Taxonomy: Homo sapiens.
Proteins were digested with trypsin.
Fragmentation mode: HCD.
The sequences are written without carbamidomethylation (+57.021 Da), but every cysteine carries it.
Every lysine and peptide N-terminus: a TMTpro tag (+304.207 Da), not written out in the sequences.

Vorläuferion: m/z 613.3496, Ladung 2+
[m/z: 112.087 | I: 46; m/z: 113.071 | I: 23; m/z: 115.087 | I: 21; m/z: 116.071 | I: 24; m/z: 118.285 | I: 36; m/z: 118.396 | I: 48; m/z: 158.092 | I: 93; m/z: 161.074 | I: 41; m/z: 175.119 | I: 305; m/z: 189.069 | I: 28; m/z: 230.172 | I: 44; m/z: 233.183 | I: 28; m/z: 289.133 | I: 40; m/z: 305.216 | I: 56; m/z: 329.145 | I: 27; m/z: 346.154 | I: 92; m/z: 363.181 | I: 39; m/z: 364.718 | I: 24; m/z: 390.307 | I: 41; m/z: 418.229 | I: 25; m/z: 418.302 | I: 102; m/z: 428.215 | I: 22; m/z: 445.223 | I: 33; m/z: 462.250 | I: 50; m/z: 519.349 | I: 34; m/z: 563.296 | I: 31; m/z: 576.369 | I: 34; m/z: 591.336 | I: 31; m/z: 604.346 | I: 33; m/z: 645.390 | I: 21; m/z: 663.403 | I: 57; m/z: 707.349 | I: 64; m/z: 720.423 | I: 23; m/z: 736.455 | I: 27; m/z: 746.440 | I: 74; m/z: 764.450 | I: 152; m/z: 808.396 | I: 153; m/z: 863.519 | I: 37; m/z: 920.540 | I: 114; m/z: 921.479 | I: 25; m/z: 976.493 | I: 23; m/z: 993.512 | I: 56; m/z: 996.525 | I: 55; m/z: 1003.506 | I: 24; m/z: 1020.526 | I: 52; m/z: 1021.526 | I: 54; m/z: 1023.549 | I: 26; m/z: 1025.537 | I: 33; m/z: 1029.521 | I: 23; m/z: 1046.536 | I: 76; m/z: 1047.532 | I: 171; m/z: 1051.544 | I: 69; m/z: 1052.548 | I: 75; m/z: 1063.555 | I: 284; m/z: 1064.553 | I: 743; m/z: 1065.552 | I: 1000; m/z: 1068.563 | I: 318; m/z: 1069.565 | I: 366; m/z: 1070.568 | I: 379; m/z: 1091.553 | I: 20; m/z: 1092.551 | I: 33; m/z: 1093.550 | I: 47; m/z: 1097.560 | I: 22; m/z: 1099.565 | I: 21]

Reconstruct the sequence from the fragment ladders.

Precursor: m/z 613.3496; charge: 2+; neutral mass: 1224.685 Da.

y series from the C-terminal end, starting value H2O + H+ (19.018):
y1 175.119: +156.101 = R
y3 363.181: +188.062 = a gap that may be G + M, or S + T (this step gives no order)
y4 462.250: +99.069 = V
y5 563.296: +101.046 = T
y7 707.349: +144.053 = a gap that may be G + S (this step gives no order)
y8 808.396: +101.047 = T
From the final y ion to the whole peptide (MH+): 417.30 = L/I with the terminal +304.21

The b-ion series, read from the N-terminus, with a start of 1.007 (one proton):
b1 418.302: +417.295 = L/I with the terminal +304.21
b2 519.349: +101.047 = T
b3 576.369: +57.020 = G
b4 663.403: +87.034 = S
b5 764.450: +101.047 = T
b6 863.519: +99.069 = V
b7 920.540: +57.021 = G
Step from the final b ion to the whole peptide (MH+ - H2O): 287.14 = a gap that may be M + R, or T + W (this step gives no order)

Between the cleavages of b 920.540 and y 175.119, by the precursor mass: 131.04 = M

The matched peptide is LTGSTVGMR, calculated mass 1224.682 Da. The steps do not tell L from I, so the letters chosen there are not shown by the ladders.

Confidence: almost certain, 99%
Ions assigned: {"175.12": "y1", "808.40": "y8", "764.45": "b5", "920.54": "b7", "418.30": "b1", "158.09": "y1-NH3", "346.15": "y3-NH3", "746.44": "b5-H2O", "707.35": "y7", "663.40": "b4", "305.22": "intact tag", "462.25": "y4", "112.09": "R-NH3 immonium", "390.31": "a1", "289.13": "y2-NH3", "363.18": "y3", "863.52": "b6", "576.37": "b3", "519.35": "b2", "604.35": "parent-H2O++", "445.22": "y4-NH3", "563.30": "y5", "736.46": "a5", "645.39": "b4-H2O"}